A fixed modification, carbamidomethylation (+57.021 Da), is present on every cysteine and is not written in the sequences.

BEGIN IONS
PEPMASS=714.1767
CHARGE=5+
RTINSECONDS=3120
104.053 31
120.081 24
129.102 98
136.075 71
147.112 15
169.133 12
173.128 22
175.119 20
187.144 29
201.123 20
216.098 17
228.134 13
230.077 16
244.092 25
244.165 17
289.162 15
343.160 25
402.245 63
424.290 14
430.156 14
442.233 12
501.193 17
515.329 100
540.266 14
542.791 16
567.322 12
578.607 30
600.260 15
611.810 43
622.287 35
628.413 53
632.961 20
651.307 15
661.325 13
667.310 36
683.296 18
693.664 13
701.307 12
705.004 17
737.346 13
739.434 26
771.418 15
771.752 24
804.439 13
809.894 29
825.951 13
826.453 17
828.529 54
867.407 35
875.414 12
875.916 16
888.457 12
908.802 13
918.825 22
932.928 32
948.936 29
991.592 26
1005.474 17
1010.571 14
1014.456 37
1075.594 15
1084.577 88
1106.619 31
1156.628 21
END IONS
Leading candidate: NEADAVTLDGGLVYEAGLKPNNLKPVVAEFHGTK (probable)
Mods: none; Error: +1.5 ppm; Intensity explained: 38%; Cleavages seen: 12 of 33; Protein match: Serotransferrin (TF, Q29443); Specificity: one end was not made by the enzyme; Order not fixed by the main ion series: N1-E2, A3-D4, L8-L12, Y14-E15, A16-K19, P20-K24, P25-V26, V27-T33
Explained peaks: {"imm(F)": 120.081, "y1-H2O": 129.102, "imm(Y)": 136.075, "y1": 147.112, "a2": 216.098, "int(GGL)": 228.134, "int(DGG)": 230.077, "b2": 244.092, "int(LDGG)": 343.160, "int(KPVV)": 424.290, "b4": 430.156, "b5": 501.193, "y10^2": 542.791, "int(PNNLK)": 567.322, "b6": 600.260, "b7-H2O": 683.296, "b7": 701.307, "y21^3": 771.418, "y21^3 isotope": 771.752, "y22^3": 804.439, "y15^2": 825.951, "y15^2 isotope": 826.453, "y8": 888.457, "y19^2": 1010.571, "y10": 1084.577, "y21^2": 1156.628}

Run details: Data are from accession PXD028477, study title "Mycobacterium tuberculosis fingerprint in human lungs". The study's record names Homo sapiens and Mycobacterium tuberculosis H37Rv. Sample conditions: material: exhaled breath condensate; extract: total protein, trypsin digest. Peptides were produced with trypsin as the protease. Source instrument: Q Exactive HF-X.